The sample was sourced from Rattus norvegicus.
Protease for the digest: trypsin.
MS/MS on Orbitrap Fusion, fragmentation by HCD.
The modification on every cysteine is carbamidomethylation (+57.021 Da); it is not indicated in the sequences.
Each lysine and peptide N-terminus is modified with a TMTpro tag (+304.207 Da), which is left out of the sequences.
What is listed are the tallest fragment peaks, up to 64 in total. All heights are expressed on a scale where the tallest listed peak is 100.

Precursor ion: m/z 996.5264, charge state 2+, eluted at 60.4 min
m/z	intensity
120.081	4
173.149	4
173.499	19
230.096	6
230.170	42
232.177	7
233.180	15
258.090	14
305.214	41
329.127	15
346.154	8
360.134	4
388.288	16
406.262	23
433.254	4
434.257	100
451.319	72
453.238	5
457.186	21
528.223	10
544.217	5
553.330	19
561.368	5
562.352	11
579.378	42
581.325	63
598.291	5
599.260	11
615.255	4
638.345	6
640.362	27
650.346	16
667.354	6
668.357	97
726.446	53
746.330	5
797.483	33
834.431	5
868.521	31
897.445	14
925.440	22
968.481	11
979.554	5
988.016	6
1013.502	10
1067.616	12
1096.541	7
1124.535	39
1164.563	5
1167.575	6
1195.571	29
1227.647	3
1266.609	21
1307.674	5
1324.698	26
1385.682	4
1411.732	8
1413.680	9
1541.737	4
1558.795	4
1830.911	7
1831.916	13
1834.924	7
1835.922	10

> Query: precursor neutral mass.
1991.038 Da, i.e. (m/z − 1.00728) × 2.

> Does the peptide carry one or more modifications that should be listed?
The answer is no.

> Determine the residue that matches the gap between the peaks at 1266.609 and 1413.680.
The gap is 147.071, which matches phenylalanine (F), residue mass 147.068.

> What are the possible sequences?
* EFSPCAQAAFQK	99%

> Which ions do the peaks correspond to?
* 120.081 = F immonium
* 230.096 = internal-PC-CO
* 258.090 = internal-PC
* 305.214 = tag ion
* 329.127 = internal-PCA
* 360.134 = internal-CAQ
* 406.262 = a1
* 434.257 = b1
* 451.319 = y1
* 457.186 = internal-PCAQ
* 528.223 = internal-PCAQA
* 553.330 = a2
* 561.368 = y2-H2O
* 562.352 = y2-NH3
* 579.378 = y2
* 581.325 = b2
* 599.260 = internal-PCAQAA
* 640.362 = a3
* 650.346 = b3-H2O
* 668.357 = b3
* 726.446 = y3
* 797.483 = y4
* 868.521 = y5
* 897.445 = a5
* 925.440 = b5
* 979.554 = y6-NH3
* 988.016 = prec-NH3 2+
* 1067.616 = y7
* 1096.541 = a7
* 1124.535 = b7
* 1167.575 = a8
* 1195.571 = b8
* 1227.647 = y8
* 1266.609 = b9
* 1307.674 = y9-NH3
* 1324.698 = y9
* 1385.682 = a10
* 1411.732 = y10
* 1413.680 = b10
* 1541.737 = b11
* 1558.795 = y11

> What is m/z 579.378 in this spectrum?
That's y2 at m/z 579.378, in other words the last 2 residues (QK), charge 1+.

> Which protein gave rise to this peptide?
Globin a4 (Hbb, A6I7B6), residues 122 to 133.

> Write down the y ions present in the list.
y1, y2, y3, y4, y5, y7, y8, y9, y10 and y11.